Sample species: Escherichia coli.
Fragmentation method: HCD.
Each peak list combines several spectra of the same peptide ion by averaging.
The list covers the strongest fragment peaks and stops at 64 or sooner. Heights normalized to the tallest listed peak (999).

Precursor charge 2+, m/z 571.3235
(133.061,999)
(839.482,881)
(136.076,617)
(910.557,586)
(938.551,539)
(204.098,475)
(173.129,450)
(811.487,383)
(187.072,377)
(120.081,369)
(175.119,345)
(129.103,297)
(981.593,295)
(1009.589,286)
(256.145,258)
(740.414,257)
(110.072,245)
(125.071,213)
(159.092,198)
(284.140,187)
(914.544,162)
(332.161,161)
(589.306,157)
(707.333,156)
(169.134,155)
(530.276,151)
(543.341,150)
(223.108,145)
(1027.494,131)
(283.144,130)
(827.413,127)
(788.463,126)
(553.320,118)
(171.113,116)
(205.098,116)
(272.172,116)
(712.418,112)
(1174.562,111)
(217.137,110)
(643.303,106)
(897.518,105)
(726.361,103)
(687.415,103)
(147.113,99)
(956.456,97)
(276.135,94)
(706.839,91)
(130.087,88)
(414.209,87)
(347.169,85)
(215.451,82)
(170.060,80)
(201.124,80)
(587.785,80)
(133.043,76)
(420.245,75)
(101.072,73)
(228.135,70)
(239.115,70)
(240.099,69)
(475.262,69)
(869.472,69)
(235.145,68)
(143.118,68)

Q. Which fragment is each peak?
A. 133.06 -> y1+, 204.10 -> y2+, 897.52 -> y8+, 530.28 -> b4+, 740.41 -> b6+, 839.48 -> b7+, 420.25 -> b7++, 938.55 -> b8+, 1009.59 -> b9+, 187.07 -> y2-NH3+, 217.14 -> a2+, 712.42 -> a6+, 811.49 -> a7+, 910.56 -> a8+, 981.59 -> a9+, 205.10 -> y2+ isotope

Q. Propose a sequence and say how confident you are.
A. LMERPIVVAN
Estimated confidence: very high
Also possible: none

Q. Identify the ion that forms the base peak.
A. What appears at m/z 133.061 is y1+, namely the last residue (N), charge 1+.

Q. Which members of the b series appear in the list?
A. b4, b6, b7, b8 and b9.

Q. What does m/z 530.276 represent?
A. You are looking at b4+ at m/z 530.276, which corresponds to the first 4 residues (LMER), charge 1+.